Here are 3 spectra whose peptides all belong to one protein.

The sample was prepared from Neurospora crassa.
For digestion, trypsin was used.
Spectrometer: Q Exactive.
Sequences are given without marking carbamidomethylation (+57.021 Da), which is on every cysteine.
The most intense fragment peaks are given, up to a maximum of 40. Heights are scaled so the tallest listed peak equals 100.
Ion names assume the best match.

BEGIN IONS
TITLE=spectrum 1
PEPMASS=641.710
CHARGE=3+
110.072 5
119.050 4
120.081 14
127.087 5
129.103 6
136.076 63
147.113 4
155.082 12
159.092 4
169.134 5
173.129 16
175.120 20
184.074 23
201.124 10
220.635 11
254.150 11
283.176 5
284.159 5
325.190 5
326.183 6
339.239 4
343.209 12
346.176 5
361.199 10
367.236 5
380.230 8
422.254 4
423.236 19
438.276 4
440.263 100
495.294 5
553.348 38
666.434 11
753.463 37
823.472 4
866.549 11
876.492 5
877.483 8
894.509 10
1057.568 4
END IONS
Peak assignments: y(1) +R 175.120; y(3) +PA 343.209; y(4) +P 440.263; y(4)^2 220.635; y(5) +I 553.348; y(6) +I 666.434; y(7) +S 753.463; y(8) +L 866.549; b(2) +GP 155.082; b(3) +V 254.150; b(4) +L 367.236; b(5) +Q 495.294; b(8) +TIN 823.472; b(9) +A 894.509; b(10) +Y 1057.568; y(3)-NH3 326.183; y(4)-H2O 422.254; y(4)-NH3 423.236; b(9)-H2O 876.492; b(9)-NH3 877.483; a(2) 127.087; a(4) 339.239; LS-CO internal 173.129; LS internal 201.124; PVLQ internal 438.276; immonium Y 136.076
Assignment: GPVLQTINAYLSIIPPAR - confident

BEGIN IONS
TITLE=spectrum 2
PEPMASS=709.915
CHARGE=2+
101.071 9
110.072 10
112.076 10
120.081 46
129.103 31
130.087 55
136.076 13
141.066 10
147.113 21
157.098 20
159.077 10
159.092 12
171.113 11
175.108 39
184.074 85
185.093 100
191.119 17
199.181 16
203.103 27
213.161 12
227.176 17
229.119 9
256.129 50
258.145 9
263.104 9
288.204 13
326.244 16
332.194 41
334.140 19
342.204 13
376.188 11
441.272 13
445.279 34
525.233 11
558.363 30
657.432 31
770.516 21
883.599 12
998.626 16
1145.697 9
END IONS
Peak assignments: y(1) +K 147.113; y(3) +GQ 332.194; y(4) +L 445.279; y(5) +L 558.363; y(6) +V 657.432; y(7) +L 770.516; y(8) +L 883.599; y(9) +D 998.626; y(10) +F 1145.697; b(2) +TT 203.103; y(1)-H2O 129.103; y(1)-NH3 130.087; y(2)-NH3 258.145; b(2)-H2O 185.093; b(3)-H2O 256.129; a(2) 175.108; LG internal 171.113; LL-CO internal 199.181; LV internal 213.161; LL internal 227.176; DL internal 229.119; FD internal 263.104; LLV internal 326.244; AFD internal 334.140; DLL internal 342.204; FDL internal 376.188; DLLV internal 441.272; immonium Q 101.071; immonium F 120.081
Assignment: TTAFDLLVLLGQK - confident

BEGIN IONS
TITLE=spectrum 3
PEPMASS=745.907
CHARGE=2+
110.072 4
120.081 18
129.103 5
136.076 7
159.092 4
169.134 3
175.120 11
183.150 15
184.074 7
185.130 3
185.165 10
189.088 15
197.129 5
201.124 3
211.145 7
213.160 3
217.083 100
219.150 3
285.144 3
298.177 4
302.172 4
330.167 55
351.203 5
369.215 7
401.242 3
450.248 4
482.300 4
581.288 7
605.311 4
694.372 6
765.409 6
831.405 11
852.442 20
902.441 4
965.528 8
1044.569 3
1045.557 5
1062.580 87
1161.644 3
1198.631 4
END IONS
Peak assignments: y(1) +R 175.120; y(3) +FQ 450.248; y(4) +M 581.288; y(5) +I 694.372; y(6) +A 765.409; y(7) +S 852.442; y(8) +L 965.528; y(9) +P 1062.580; y(10) +V 1161.644; b(2) +SE 217.083; b(3) +L 330.167; y(9)-H2O 1044.569; y(9)-NH3 1045.557; a(2) 189.088; a(3) 302.172; VP-CO internal 169.134; PL-CO internal 183.150; AI internal 185.130; LV-CO internal 185.165; VP internal 197.129; LS internal 201.124; PL internal 211.145; LV internal 213.160; PLS internal 298.177; PLSA internal 369.215; PLSAI internal 482.300; immonium F 120.081
Assignment: SELVPLSAIMFQR - confident

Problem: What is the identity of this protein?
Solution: Ribosomal RNA-processing protein 12 (NCU01675, Q1K5H7).

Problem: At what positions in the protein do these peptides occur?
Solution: SELVPLSAIMFQR (493-505), GPVLQTINAYLSIIPPAR (633-650), TTAFDLLVLLGQK (811-823).

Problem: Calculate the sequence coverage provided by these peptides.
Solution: 44 of its 1275 residues (3%).